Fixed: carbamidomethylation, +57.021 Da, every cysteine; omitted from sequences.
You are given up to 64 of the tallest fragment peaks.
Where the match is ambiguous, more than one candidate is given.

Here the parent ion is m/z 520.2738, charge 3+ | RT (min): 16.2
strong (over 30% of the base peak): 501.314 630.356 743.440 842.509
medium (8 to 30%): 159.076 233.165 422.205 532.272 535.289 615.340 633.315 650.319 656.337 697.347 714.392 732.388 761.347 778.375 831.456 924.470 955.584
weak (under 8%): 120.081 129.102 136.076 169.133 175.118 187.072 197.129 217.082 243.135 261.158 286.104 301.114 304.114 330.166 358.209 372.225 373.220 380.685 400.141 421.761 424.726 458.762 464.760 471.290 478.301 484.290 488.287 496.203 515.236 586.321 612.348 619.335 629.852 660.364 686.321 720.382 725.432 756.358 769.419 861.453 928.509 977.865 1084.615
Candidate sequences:
1) DANSSELVLEPTRK (confidence 0.99)
Mods: none
Calculated mass: 1557.7999 Da
Precursor mass error: -0.2 ppm
Cleavages seen: 7 of 13
Protein: Uncharacterized protein (PPAR00522_LOCUS13487, A0A6U0WT60)
Position in protein: 52-65
Measured neutral mass: 1557.800 Da
Specificity: one end was not made by the enzyme
Explained peaks: 129.10 [y1-H2O], 159.08 [a2], 187.07 [b2], 217.08 [int(SE)], 243.14 [int(EL)], 286.10 [int(SSE-H2O)], 301.11 [b3], 304.11 [int(SSE)], 330.17 [int(SEL)], 372.23 [y6²⁺], 421.76 [y7²⁺], 478.30 [y8²⁺], 484.29 [y4-NH3], 501.31 [y4], 612.35 [y5-H2O], 629.85 [y11²⁺], 630.36 [y5], 725.43 [y6-H2O], 743.44 [y6], 842.51 [y7], 955.58 [y8]

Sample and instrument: The sample under study is from Polytomella sp. SAG 198.80. Total cell proteins stacked in 12% SDS-PAGE, in-gel trypsin digestion; nanoLC-MS/MS on Ultimate 3000 RSLCnano with C18 column (80 min gradient) and Q Exactive HF; label-free MS1 quantification. The digesting enzyme was trypsin. Instrument for these spectra: Q Exactive HF.